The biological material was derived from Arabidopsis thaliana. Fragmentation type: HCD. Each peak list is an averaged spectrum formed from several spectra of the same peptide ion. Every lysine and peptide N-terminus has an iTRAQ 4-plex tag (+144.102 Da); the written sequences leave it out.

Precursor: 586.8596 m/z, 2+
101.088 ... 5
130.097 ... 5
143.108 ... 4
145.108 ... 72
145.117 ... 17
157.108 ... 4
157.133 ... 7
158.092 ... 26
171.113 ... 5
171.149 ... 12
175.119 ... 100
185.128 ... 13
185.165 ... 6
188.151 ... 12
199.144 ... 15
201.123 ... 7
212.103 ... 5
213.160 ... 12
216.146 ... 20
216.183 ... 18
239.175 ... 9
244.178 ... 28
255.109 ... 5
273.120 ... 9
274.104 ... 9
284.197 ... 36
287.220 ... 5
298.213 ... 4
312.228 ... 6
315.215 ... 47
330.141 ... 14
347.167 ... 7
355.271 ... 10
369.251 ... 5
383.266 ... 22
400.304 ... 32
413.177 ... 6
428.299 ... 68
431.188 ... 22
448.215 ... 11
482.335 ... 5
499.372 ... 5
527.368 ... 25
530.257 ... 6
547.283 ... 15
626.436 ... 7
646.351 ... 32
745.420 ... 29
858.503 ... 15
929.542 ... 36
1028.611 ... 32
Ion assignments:
- 175.119: y1+ +R
- 347.167: y3+ +GD
- 448.215: y4+ +T
- 547.283: y5+ +V
- 646.351: y6+ +V
- 745.420: y7+ +V
- 858.503: y8+ +L
- 929.542: y9+ +A
- 244.178: b1+ +V
- 315.215: b2+ +A
- 428.299: b3+ +L
- 527.368: b4+ +V
- 626.436: b5+ +V
- 157.108: y1-H2O+
- 158.092: y1-NH3+
- 273.120: y2-NH3+
- 330.141: y3-NH3+
- 431.188: y4-NH3+
- 530.257: y5-NH3+
- 216.183: a1+
- 287.220: a2+
- 400.304: a3+
- 499.372: a4+
- 157.133: AL-CO internal
- 171.149: VV-CO internal
- 185.128: AL internal
- 185.165: LV-CO internal
- 199.144: VV internal
- 201.123: VT internal
- 213.160: LV internal
- 274.104: TGD internal
- 284.197: ALV internal
- 298.213: VVV internal
- 312.228: LVV internal
- 383.266: ALVV internal
- 145.108: intact tag
Candidate: VALVVVTGDR, 99%
Elemental formula: C49[13C]3H93N14[15N]O15; Calculated mass: 1171.7047 Da; Share of listed intensity explained: 84%; Backbone bonds with an ion: 8 of 9